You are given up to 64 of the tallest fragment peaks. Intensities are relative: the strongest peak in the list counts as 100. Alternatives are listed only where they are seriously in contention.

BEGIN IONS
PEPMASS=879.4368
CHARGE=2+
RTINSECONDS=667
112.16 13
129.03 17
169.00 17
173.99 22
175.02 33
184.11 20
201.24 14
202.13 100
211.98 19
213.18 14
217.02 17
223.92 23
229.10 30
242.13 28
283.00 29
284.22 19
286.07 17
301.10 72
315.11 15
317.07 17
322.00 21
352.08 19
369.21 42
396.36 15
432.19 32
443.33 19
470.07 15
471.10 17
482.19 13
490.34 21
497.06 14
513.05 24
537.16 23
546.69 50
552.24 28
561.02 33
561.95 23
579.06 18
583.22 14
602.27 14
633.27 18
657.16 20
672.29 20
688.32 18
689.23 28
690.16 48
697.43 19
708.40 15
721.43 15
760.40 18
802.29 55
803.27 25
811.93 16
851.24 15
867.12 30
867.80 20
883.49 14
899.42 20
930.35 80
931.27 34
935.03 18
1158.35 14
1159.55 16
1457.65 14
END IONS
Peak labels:
| m/z | ion |
|---|---|
| 175.02 | y1 |
| 432.19 | y3 |
| 561.02 | y4 |
| 689.23 | y5 |
| 802.29 | y6 |
| 930.35 | y7 |
| 1158.35 | y9 |
| 1457.65 | y12 |
| 202.13 | b2 |
| 301.10 | b3 |
| 286.07 | y2-H2O |
| 672.29 | y5-NH3 |
| 283.00 | b3-H2O |
| 470.07 | b5-NH3 |
| 583.22 | b6-NH3 |
| 173.99 | a2 |
| 803.27 | y6 iso1 |
| 931.27 | y7 iso1 |
Sequence: NSVADLDLQLQEQER (very high, 99%)
Modified residues: none
Elemental formula: C72H120N22O29
Share of listed intensity explained: 40%
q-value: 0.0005
Measured neutral mass: 1756.859 Da
Order not fixed by the main ion series: N1-S2, A4-L6, D7-L8, Q13-E14

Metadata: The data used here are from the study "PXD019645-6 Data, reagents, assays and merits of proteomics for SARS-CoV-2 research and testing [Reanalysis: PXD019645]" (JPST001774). For digestion, trypsin was used. Mass spectrometer used: Orbitrap Fusion Lumos. Expect fragment mass errors of up to 0.5 m/z.